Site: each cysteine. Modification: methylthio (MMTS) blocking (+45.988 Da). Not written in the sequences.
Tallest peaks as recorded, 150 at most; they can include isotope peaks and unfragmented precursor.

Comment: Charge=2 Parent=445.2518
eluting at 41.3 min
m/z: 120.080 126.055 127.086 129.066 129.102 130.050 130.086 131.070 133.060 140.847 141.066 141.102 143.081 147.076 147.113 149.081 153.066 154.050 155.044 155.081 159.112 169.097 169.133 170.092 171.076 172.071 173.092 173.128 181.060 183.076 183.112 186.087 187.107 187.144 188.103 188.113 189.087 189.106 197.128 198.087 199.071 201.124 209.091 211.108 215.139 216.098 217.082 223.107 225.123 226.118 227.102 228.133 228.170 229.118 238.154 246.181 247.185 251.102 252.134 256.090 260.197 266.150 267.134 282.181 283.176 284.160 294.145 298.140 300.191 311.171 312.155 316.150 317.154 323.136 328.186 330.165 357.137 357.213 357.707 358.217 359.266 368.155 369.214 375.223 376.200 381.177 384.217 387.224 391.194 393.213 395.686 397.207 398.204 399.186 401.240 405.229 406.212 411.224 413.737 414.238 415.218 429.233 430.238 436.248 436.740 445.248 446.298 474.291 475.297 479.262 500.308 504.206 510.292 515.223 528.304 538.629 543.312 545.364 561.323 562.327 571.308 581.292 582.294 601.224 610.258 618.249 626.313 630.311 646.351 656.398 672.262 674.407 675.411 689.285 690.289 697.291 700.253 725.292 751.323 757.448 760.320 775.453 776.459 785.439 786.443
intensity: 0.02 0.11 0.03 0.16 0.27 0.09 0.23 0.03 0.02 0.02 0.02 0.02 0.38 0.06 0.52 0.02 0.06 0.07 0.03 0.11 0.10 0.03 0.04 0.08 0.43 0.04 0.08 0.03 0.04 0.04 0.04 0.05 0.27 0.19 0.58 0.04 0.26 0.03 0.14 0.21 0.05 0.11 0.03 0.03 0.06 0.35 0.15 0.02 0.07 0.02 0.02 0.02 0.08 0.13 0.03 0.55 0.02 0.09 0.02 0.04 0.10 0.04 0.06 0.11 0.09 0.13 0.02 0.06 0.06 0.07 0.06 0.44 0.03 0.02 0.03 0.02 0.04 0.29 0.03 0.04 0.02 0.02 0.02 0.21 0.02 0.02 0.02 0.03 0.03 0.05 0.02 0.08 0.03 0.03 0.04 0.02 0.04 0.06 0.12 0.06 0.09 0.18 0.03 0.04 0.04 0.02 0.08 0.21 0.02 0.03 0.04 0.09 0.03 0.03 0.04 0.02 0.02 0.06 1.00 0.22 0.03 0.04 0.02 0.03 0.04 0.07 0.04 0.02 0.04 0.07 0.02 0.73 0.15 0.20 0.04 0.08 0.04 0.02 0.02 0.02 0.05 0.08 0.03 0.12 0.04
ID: NTLSVEVK (confidence 99%)
Modifications: none; Chemical formula: C38H68N10O14; Share of listed intensity explained: 61%; Backbone bonds with an ion: 7 of 7; From protein: S1 motif domain-containing protein (AXG93_4080s1040, A0A176VUZ3); Organism: Marchantia polymorpha; Order not shown by the fragments: none
Fragment annotation: 129.102: y1-H2O | 130.086: y1-NH3 | 147.113: y1 | 159.112: int SV-CO | 169.097: int SV-H2O | 173.128: int LS-CO | 183.112: int LS-H2O | 187.107: int SV | 187.144: int TL-CO | 188.103: a2 | 188.113: int SV isotope | 189.106: a2 isotope | 197.128: int TL-H2O | 198.087: b2-H2O | 199.071: b2-NH3 | 201.124: int LS | 211.108: int VE-H2O | 215.139: int TL | 216.098: b2 | 228.170: y2-H2O | 229.118: int VE | 246.181: y2 | 247.185: y2 isotope | 282.181: int LSV-H2O | 298.140: int SVE-H2O | 300.191: int LSV | 311.171: b3-H2O | 312.155: b3-NH3 | 316.150: int SVE | 317.154: int SVE isotope | 328.186: int VEV | 357.213: y3-H2O | 358.217: y3-H2O isotope | 375.223: y3 | 398.204: b4-H2O | 399.186: b4-NH3 | 401.240: int TLSV | 415.218: int SVEV | 429.233: int LSVE | 430.238: int LSVE isotope | 436.248: prec-H2O++ | 436.740: prec-NH3++ | 474.291: y4 | 475.297: y4 isotope | 543.312: y5-H2O | 561.323: y5 | 562.327: y5 isotope | 626.313: b6-H2O | 656.398: y6-H2O | 674.407: y6 | 675.411: y6 isotope | 757.448: y7-H2O | 775.453: y7 | 776.459: y7 isotope

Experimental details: Material from Marchantia polymorpha was analysed. Digestion enzyme: trypsin. Precursors were fragmented using HCD; instrument: Orbitrap Exploris 480.